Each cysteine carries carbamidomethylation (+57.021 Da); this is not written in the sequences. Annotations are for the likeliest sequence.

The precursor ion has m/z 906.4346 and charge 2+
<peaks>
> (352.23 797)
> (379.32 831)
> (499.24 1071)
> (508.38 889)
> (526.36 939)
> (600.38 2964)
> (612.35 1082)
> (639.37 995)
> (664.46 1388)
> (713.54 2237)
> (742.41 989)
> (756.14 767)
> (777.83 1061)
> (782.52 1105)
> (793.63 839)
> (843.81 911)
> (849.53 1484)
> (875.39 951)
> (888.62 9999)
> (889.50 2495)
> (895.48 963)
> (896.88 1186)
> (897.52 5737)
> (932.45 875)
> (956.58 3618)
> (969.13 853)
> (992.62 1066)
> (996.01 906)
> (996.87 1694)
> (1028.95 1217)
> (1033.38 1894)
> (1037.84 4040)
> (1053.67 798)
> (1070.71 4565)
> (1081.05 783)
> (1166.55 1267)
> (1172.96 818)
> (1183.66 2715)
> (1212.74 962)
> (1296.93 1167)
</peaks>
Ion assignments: {"897.52": "p-H2O++", "1070.71": "y10", "956.58": "y9", "600.38": "y5", "1183.66": "y11", "713.54": "y6", "1296.93": "y12", "612.35": "b5-NH3", "499.24": "b4-NH3", "742.41": "b6", "895.48": "b8-H2O", "1212.74": "b11", "526.36": "y4-NH3", "1053.67": "y10-NH3"}
Possible sequences:
#1 QEEELLNGGEIGQETR(+10), probability 0.90
Mods: a heavy SILAC label on R16; Chemical formula: C67[13C]6H120N18[15N]4O31; Calculated monoisotopic mass: 1810.8573 Da; Precursor mass error: -1.4 ppm; Backbone bonds with an ion: 6 of 15; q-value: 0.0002; Taxon: Staphylococcus aureus; Precursor neutral mass: 1810.855 Da; Order not fixed by the main ion series: Q1-E4, G8-E10, G12-R16

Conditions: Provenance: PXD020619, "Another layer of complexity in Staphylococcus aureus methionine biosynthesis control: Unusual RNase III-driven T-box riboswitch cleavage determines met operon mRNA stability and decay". The biological material was derived from Staphylococcus aureus subsp. aureus str. Newman. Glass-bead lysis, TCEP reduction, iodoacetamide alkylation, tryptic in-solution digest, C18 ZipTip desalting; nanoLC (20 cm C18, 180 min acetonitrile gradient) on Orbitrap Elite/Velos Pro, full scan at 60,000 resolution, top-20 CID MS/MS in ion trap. The sample: strain: Newman; material: cells; medium: chemically defined medium without methionine; treatment: methionine addition after methionine deprivation; dose: 10 mM methionine. Digestion protease: trypsin. Fragment tolerance: 0.5 m/z.